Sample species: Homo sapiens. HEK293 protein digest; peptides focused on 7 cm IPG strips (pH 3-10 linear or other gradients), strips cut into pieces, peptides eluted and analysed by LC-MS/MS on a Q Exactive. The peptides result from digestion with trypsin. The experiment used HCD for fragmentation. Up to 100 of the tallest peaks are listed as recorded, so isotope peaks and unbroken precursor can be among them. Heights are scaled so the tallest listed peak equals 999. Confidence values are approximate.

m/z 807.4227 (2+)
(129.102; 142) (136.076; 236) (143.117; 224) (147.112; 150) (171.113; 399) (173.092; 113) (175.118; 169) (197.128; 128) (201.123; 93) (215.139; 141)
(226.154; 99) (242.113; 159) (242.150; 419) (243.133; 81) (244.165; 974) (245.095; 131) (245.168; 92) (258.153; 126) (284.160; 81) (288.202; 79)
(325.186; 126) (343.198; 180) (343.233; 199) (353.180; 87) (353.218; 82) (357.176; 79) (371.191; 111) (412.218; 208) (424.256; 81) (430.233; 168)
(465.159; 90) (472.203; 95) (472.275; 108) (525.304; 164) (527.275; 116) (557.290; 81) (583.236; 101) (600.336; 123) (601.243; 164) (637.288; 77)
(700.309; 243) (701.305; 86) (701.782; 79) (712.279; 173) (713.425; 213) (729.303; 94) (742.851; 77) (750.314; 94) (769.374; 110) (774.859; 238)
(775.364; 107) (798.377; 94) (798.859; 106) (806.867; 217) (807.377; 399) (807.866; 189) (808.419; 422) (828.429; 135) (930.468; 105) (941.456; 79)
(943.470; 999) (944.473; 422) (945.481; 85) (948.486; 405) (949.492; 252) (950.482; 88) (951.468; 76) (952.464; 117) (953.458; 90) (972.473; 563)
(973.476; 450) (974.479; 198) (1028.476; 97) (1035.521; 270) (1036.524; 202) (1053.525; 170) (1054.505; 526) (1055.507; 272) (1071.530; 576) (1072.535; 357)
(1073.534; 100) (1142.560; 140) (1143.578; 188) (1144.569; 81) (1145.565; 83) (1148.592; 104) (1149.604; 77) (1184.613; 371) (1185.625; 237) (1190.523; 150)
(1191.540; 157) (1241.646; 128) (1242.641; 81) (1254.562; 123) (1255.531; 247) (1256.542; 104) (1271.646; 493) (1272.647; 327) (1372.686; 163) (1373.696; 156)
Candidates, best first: {"GLATSLQN[+0.9840]DLQEVPK": 0.99}
Mods: deamidation on N8
Precursor error: +0.0 ppm
Intensity explained: 51%
Cleavages seen: 11 of 14
Protein's organism: Homo sapiens
Observed mass: 1612.831 Da
What each peak is: {"129.102": "y1-H2O", "143.117": "a2", "147.112": "y1", "171.113": "b2", "173.092": "int(AT)", "197.128": "int(VP)", "201.123": "int(SL)", "226.154": "y2-H2O", "242.150": "b3", "244.165": "y2", "245.168": "y2 iso1", "325.186": "b4-H2O", "343.198": "b4", "343.233": "y3", "353.180": "int(LQE-H2O)", "357.176": "int(LQN[+0.9840])", "371.191": "int(LQE)", "412.218": "b5-H2O", "430.233": "b5", "472.203": "int(LQN[+0.9840]D)", "472.275": "y4", "525.304": "b6-H2O", "600.336": "y5", "769.374": "b8-NH3", "943.470": "y8", "944.473": "y8 iso1", "945.481": "y8 iso2", "1053.525": "y9-H2O", "1054.505": "y9-NH3", "1055.507": "y9-NH3 iso1", "1071.530": "y9", "1072.535": "y9 iso1", "1073.534": "y9 iso2", "1142.560": "b11", "1184.613": "y10", "1185.625": "y10 iso1", "1271.646": "y11", "1272.647": "y11 iso1", "1372.686": "y12", "1373.696": "y12 iso1"}